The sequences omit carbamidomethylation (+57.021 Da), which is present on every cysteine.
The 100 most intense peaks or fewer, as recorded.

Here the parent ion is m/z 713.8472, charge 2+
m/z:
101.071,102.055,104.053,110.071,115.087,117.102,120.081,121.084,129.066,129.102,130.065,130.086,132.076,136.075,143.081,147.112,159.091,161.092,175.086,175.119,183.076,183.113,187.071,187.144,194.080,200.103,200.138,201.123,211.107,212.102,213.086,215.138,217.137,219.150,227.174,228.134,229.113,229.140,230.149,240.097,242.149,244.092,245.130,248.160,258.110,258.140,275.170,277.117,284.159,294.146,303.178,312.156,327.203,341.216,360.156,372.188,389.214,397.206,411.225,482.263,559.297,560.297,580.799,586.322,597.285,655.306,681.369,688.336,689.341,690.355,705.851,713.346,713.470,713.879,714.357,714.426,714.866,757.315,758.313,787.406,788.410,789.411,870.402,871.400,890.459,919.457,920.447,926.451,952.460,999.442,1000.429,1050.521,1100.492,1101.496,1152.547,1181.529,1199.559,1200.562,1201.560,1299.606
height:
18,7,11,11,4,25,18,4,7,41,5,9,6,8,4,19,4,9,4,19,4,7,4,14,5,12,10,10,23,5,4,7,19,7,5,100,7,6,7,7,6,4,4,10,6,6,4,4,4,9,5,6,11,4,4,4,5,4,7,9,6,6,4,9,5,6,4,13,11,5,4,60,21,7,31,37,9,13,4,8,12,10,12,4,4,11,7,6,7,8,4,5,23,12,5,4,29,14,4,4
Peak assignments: 101.071 -> imm(Q), 102.055 -> imm(E), 129.102 -> y1-H2O, 130.086 -> y1-NH3, 136.075 -> imm(Y), 147.112 -> y1, 200.138 -> a2, 211.107 -> b2-NH3, 228.134 -> b2, 230.149 -> y2-H2O, 248.160 -> y2, 327.203 -> b3, 411.225 -> y3, 482.263 -> y4, 597.285 -> y5, 655.306 -> y11-H2O^2+, 757.315 -> y6, 758.313 -> y6 M+1, 870.402 -> y7, 871.400 -> y7 M+1, 999.442 -> y8, 1100.492 -> y9, 1101.496 -> y9 M+1, 1199.559 -> y10, 1200.562 -> y10 M+1, 1201.560 -> y10 M+2
Best candidate: VQVTEICDAYTK, probability 0.99
Modified residues: only the fixed ones; Precursor mass error: -0.8 ppm; Intensity explained: 39%; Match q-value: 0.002; Protein match: Protein RRP5 homolog (PDCD11, Q14690); Protein's organism: Homo sapiens; Neutral mass: 1425.680 Da; Cleavage: one end was not made by the enzyme; Order taken from the database: V1-Q2

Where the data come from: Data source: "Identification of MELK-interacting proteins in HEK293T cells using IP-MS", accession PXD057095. The biological material was derived from Homo sapiens. Sample conditions: strain: HEK293T; material: cell lysate; extract: anti-FLAG immunoprecipitate, 3×FLAG peptide eluate; time: 48 h after transfection. Protease for the digest: trypsin. Measured on Q Exactive HF (HCD).